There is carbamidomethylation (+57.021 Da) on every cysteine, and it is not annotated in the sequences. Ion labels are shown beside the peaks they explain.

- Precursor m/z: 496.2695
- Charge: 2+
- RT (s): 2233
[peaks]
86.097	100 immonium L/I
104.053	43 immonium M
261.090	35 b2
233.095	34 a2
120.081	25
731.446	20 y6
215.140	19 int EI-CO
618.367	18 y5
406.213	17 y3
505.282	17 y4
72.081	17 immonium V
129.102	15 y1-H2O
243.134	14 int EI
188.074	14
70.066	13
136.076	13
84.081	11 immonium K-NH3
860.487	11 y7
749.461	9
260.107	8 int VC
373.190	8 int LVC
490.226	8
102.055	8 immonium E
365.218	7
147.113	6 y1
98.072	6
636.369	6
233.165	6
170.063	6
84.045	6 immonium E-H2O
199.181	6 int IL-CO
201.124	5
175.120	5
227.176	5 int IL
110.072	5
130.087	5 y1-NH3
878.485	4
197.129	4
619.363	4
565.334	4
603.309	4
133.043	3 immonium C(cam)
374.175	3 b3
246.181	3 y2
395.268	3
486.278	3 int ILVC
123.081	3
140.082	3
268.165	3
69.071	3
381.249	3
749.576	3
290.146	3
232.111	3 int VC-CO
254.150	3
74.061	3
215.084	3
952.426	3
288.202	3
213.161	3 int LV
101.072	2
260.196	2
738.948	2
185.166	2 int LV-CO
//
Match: MEILVCVK
Chance of being right: 99%
Chemical formula: C43H78N10O12S2
Theoretical neutral mass: 990.5242 Da
Share of listed intensity explained: 70%
From protein: Electron transfer flavoprotein small subunit (etfB, B0MCQ5)
Protein's organism: Anaerostipes caccae

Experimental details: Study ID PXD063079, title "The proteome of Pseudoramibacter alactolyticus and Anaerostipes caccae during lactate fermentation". The study's record names Anaerostipes caccae and Pseudoramibacter alactolyticus. Conditions of this sample: material: cells; time: mid-exponential phase. Proteolysis: trypsin. The mass spectrometer used was Q Exactive, with HCD as the fragmentation method.